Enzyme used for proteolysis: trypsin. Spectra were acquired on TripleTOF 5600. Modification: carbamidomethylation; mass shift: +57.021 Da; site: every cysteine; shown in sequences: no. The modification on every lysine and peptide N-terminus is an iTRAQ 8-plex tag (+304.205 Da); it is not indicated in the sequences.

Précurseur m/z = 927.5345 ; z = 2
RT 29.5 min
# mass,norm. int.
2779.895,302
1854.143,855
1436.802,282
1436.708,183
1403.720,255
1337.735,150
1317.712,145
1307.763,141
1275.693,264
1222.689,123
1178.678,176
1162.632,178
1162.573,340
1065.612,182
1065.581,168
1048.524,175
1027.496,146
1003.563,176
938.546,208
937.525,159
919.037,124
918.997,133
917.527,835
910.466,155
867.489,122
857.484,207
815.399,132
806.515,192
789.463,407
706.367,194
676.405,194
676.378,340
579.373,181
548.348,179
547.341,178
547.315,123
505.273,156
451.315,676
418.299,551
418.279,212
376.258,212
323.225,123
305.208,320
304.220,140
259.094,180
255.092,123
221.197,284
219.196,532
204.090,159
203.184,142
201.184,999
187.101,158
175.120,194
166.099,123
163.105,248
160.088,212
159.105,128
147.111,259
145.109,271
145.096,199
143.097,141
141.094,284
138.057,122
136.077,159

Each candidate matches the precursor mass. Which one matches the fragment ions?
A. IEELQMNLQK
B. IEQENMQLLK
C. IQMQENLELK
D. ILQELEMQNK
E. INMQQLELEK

IEELQMNLQK, labeled A. Match counts for b and y ions: 11 for A, 3 for B, 4 for C, 2 for D and 2 for E.

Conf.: secure
Identified fragments: 451.315 = y1, 579.373 = y2, 806.515 = y4, 1065.612 = y6, 1178.678 = y7, 418.299 = b1, 547.341 = b2, 676.378 = b3, 789.463 = b4, 917.527 = b5, 1275.693 = b8, 919.037 = precursor-17^2